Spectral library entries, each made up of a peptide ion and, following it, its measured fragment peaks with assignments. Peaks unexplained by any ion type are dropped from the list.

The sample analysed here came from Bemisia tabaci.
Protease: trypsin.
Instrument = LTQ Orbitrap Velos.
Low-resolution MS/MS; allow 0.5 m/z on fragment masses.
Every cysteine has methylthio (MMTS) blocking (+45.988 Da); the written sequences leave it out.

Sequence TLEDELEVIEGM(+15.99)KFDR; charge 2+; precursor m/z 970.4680
769.34	85	y6
830.37	25	b7
880.39	24	y7-H2O
898.39	100	y7
929.27	48	b8
930.33	26	b8 M+1
1011.45	91	y8
1012.34	42	y8 M+1
1110.49	58	y9
1239.41	61	y10
1240.51	24	y10 M+1
Confidence in the match: firm, 99%

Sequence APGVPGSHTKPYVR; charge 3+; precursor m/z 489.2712
297.49	9	a4
325.50	14	b4
381.47	2	y10+++
465.83	41	y13+++
534.29	3	y4
562.45	5	y10-H2O++
571.41	100	y10++
649.51	38	y12++
698.01	3	y13++
Confidence in the match: good, 90%

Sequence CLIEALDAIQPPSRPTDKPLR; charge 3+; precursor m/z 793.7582
263.16	3	b2
505.30	3	b4
513.34	19	y4
514.34	3	y4 M+1
558.24	3	b5-H2O
576.22	9	b5
577.19	3	b5 M+1
632.49	100	y11++
661.33	2	a6
689.34	10	b6
690.30	2	b6 M+1
696.59	41	y12++
706.69	20	y19+++
753.06	38	y13++
826.52	2	y7
846.13	80	y15++
875.42	9	b8
902.65	47	y16++
938.15	35	y17++
993.67	5	y18-H2O++
1002.61	42	y18++
1059.10	14	y19++
Confidence in the match: firm, 99%